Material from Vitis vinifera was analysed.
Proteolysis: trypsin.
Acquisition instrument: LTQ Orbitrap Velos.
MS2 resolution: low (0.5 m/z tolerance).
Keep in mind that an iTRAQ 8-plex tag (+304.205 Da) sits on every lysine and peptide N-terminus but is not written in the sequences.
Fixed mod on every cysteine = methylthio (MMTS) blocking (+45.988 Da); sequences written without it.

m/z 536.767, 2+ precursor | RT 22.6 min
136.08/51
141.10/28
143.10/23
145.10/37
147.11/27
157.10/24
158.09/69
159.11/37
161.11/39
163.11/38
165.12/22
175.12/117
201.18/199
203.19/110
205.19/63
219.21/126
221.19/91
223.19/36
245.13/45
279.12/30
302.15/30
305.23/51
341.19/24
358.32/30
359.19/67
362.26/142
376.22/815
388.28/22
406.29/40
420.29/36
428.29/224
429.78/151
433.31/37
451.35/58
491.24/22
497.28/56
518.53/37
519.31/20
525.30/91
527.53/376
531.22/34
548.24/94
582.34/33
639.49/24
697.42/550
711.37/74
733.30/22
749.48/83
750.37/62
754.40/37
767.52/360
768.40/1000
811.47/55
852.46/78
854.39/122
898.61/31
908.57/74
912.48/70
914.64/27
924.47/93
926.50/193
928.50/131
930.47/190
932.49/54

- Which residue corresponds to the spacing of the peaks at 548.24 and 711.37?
  Measured gap 163.13 versus residue mass 163.06: a match to tyrosine (Y).

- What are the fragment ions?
  136.08 → immonium Y
157.10 → y1-H2O
158.09 → y1-NH3
175.12 → y1
245.13 → y2-NH3
302.15 → y3-NH3
359.19 → y4-NH3
362.26 → b1
376.22 → y4
491.24 → y5
497.28 → a2
525.30 → b2
527.53 → p-H2O 2+
531.22 → y6-NH3
548.24 → y6
582.34 → b3
697.42 → b4
711.37 → y7
754.40 → b5
811.47 → b6

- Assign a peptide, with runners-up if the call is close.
  GYGDGGSR - very high

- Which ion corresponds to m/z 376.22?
  m/z 376.22 corresponds to y4, i.e. the last 4 residues (GGSR), charge 1+.

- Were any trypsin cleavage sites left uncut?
  The peptide contains none.

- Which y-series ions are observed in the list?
  y1, y4, y5, y6 and y7.

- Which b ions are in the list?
  b1, b2, b3, b4, b5 and b6.